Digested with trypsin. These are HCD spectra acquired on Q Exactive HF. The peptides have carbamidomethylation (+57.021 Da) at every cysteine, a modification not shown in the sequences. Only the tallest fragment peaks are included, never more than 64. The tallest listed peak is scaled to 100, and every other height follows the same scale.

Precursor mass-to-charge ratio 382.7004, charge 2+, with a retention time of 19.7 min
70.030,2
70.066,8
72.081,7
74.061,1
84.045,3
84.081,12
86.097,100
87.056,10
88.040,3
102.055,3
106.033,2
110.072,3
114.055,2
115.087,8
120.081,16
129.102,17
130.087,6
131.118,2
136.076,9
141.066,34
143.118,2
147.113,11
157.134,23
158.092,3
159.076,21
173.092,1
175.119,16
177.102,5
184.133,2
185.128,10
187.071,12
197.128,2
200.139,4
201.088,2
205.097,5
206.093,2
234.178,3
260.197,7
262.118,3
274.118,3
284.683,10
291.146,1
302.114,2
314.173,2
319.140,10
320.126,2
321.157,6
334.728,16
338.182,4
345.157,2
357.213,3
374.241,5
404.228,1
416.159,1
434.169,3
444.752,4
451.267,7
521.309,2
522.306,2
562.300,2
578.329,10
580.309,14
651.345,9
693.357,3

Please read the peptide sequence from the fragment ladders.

Precursor record: m/z 382.7004 | charge 2+ | neutral mass 763.386 Da.

From a start of water plus a proton (19.018), the y ions read from the C-terminal end:
y1 147.113: +128.095 = K
y2 260.197: +113.084 = L/I
y3 374.241: +114.044 = N
y4 521.309: +147.068 = F
y5 578.329: +57.020 = G
y6 693.357: +115.028 = D
Delta (MH+ - last y): 71.04 = A

The matched sequence, ADGFNLK, has a theoretical mass of 763.386 Da. The mass differences alone cannot distinguish L from I.

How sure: 0.99
Fragment ions:
m/z 84.081: imm K-NH3
m/z 86.097: imm L/I
m/z 87.056: imm N
m/z 88.040: imm D
m/z 120.081: imm F
m/z 129.102: y1-H2O
m/z 130.087: y1-NH3
m/z 147.113: y1
m/z 159.076: a2
m/z 187.071: b2
m/z 260.197: y2
m/z 319.140: int. GFN
m/z 320.126: int. DGF
m/z 357.213: y3-NH3
m/z 374.241: y3
m/z 434.169: int. DGFN
m/z 521.309: y4
m/z 578.329: y5
m/z 693.357: y6